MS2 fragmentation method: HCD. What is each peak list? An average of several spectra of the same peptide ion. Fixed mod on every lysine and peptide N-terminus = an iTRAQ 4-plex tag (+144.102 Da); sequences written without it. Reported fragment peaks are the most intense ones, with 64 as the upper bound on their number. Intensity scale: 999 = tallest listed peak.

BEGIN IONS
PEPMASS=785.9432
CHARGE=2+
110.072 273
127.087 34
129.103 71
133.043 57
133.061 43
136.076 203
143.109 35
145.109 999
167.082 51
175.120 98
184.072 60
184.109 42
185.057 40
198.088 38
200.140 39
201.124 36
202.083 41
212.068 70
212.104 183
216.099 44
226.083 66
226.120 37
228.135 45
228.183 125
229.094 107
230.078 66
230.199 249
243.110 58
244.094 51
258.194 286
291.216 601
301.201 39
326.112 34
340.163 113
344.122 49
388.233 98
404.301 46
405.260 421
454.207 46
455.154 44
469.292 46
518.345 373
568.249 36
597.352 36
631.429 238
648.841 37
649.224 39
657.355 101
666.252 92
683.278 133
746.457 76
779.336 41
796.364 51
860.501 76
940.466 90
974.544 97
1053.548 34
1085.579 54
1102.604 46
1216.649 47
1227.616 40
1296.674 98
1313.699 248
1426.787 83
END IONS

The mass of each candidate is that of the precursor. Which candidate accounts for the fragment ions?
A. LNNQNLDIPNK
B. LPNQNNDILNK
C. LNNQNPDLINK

B, sequence LPNQNNDILNK.

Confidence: high
Peak annotations: y1 +K (291.216), y2 +N (405.260), y3 +L (518.345), y4 +I (631.429), y5 +D (746.457), y6 +N (860.501), y7 +N (974.544), y8 +Q (1102.604), y9 +N (1216.649), y10 +P (1313.699), y10++ (657.355), b1 +L (258.194), b3 +PN (469.292), b4 +Q (597.352), b7 +NND (940.466), b8 +I (1053.548), y2-NH3 (388.233), y8-NH3 (1085.579), y10-NH3 (1296.674), y10-NH3++ (648.841), a1 (230.199), internal PN-CO (184.109), internal LN-CO (200.140), internal ND-CO (202.083), internal PN (212.104), internal LN (228.135), internal NN (229.094), internal ND (230.078), internal NQ (243.110), internal PNQ (340.163), internal NND (344.122), internal PNQN (454.207), internal PNQNN (568.249), internal PNQNND (683.278), cleaved tag (145.109)